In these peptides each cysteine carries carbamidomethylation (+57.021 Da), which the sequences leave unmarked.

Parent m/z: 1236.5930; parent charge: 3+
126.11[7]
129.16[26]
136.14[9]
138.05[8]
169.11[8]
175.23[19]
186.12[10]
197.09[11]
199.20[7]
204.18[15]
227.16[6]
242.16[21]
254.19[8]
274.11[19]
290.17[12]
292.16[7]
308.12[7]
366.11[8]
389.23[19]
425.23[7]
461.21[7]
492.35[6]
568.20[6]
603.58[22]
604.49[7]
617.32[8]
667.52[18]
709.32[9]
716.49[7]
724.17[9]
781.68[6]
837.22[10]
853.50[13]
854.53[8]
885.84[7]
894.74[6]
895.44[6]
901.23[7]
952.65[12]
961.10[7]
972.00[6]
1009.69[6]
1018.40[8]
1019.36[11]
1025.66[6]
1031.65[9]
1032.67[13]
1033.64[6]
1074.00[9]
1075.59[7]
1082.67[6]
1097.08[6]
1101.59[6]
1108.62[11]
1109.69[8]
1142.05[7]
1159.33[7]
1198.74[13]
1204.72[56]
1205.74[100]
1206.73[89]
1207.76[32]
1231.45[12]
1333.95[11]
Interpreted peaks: 175.23: y1 +R, 290.17: y2 +D, 389.23: y3 +V, 617.32: y5 +ID, 716.49: y6 +V, 853.50: y7 +H, 1108.62: y10 +GVV, 1205.74: y11 +P, 603.58: y11^2, 1333.95: y12 +K, 724.17: y13^2 +L, 894.74: y16^2 +DLI, 895.44: y23^3, 308.12: b3 +GSY, 568.20: b5 +ME, 961.10: b16^2, 1018.40: b17^2 +D, 1031.65: b27^3, 1082.67: b19-98^2, 667.52: b6 or y12^2, 837.22: y15^2 or y22-18^3, 136.14: imm Y, 1109.69: y10 isotope, 1206.73: y11 isotope
First choice: GSYMEVEDNRS(+79.97)QVETDDLILKPGVVHVIDVDR
P(correct): 0.65
Other candidates: GSYMEVEDNRSQVET(+79.97)DDLILKPGVVHVIDVDR (0.25); GS(+79.97)YMEVEDNRSQVETDDLILKPGVVHVIDVDR (0.05)
Too few site-determining ions to place the modification firmly.
Protein match: Aquaporin-4 (AQP4, P55087) | Observed mass: 3706.757 Da

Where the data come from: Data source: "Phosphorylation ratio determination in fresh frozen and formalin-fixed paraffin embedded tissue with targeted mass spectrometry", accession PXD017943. The sample was prepared from Homo sapiens. Recorded for this sample: material: formalin-fixed paraffin-embedded brain tissue; clinical group: glioblastoma multiforme. Recorded on Orbitrap Fusion Lumos. Fragments were measured at unit resolution, so match them within 0.5 m/z.